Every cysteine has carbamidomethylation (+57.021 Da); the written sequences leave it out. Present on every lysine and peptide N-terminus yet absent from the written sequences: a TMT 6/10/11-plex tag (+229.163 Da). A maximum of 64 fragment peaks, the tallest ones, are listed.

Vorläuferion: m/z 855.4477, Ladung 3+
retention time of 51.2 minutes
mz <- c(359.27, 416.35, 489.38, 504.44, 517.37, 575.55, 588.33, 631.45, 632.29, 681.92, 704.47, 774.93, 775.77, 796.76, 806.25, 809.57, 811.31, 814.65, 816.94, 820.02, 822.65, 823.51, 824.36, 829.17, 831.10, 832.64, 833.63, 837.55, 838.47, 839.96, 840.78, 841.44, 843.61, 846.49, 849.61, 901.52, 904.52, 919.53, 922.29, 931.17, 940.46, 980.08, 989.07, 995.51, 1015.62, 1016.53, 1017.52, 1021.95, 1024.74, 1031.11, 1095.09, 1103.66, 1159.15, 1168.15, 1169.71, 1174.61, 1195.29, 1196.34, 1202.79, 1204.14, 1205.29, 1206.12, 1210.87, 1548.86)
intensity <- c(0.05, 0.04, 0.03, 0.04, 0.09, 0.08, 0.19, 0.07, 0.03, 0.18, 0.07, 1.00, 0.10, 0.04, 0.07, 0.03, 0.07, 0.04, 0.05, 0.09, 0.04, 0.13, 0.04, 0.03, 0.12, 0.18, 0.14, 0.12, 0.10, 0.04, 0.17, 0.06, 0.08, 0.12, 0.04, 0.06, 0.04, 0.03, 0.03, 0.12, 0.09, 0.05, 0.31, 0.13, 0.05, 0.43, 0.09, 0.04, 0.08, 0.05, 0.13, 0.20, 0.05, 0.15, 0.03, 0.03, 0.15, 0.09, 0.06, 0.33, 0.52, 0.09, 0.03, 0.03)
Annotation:
ion	m/z
y10^2	774.93
b8	1016.53
y14^2	989.07
y17^2	1103.66
b4	588.33
y11^2	832.64
y8^2	681.92
b15^2	995.51
y11-H2O^2	823.51
b14^2	931.17
b12^2	831.10
b3	517.37
b8 iso1	1017.52
y13^2	940.46
y15^2	1024.74
y3	575.55
y4	704.47
y7^2	631.45
b10	1202.79
b7	901.52
b16^2	1031.11
y14-H2O^2	980.08
y15-H2O^2	1015.62
y2	504.44
precursor-H2O^3	849.61
y6	904.52
b2	416.35
a3	489.38
y10	1548.86
Putative IDs:
- EGTAPSEN[Deamidated]GETKAEEAQK 0.99
Monoisotopic mass: 2563.3222 Da; Backbone bonds with an ion: 13 of 17; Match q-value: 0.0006; Protein match: High mobility group nucleosome-binding domain-containing protein 3 (HMGN3, Q15651); Position in protein: 73-90; Organism: Homo sapiens; Residues the ladder does not order: S6-E7, G9-E10, A13-E14, Q17-K18

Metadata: Origin (species): Homo sapiens. Enzyme: trypsin. Instrument and fragmentation method: Orbitrap Fusion Lumos, CID. MS2 resolution: low (0.5 m/z tolerance).